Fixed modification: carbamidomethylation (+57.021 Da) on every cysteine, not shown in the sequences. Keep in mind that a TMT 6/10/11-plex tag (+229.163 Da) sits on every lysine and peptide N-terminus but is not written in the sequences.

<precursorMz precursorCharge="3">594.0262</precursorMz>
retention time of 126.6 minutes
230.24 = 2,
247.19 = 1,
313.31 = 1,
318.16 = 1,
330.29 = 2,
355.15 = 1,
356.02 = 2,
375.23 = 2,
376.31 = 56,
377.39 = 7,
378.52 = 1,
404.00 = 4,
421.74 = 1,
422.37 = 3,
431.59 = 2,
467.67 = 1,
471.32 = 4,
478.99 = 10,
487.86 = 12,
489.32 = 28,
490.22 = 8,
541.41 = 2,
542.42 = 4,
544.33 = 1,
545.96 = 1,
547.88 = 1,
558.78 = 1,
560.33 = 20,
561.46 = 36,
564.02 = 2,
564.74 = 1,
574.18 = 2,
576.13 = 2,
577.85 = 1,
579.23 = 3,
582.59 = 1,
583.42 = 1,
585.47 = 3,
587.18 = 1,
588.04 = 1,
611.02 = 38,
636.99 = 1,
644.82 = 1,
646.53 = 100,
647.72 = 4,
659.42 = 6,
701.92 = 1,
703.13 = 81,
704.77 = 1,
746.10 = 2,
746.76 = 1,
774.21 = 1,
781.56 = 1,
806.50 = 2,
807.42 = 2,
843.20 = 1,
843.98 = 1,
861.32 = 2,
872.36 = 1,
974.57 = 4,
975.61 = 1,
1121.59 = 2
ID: SQVTESLFVALK 0.99
Formula: C76[13C]8H140N16[15N]2O23
Error: +1.1 ppm
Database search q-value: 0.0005
From protein: mRNA 5'-phosphatase (PAPYR_3204, A0ABQ8UN10)
Protein positions: 77-88
Residues whose order the peaks leave open: S1-L7
Fragment assignments: 376.31: y1, 377.39: y1 isotope, 404.00: y5++, 422.37: b6-H2O++, 471.32: y2-H2O, 478.99: b7-H2O++, 487.86: b7++, 489.32: y2, 490.22: y2 isotope, 542.42: y3-H2O, 560.33: y3, 561.46: b8++, 611.02: b9++, 646.53: b10++, 659.42: y4, 703.13: b11++, 806.50: y5, 974.57: b7, 975.61: b7 isotope

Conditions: Origin (species): Paratrimastix pyriformis. Differential centrifugation fractions (9 pellets plus cytosol); SP3 trypsin digestion; TMT10plex labelling; pooled and high-pH reversed-phase fractionated into 8 fractions; nanoLC on 50 cm EASY-Spray column, Orbitrap Fusion SPS-MS3. Experimental condition: material: cells; tmt channels: differential centrifugation subcellular fractions (LOPIT). Enzyme: trypsin. Fragmentation by CID; spectra measured on Orbitrap Fusion. Low-resolution MS/MS; allow 0.5 m/z on fragment masses.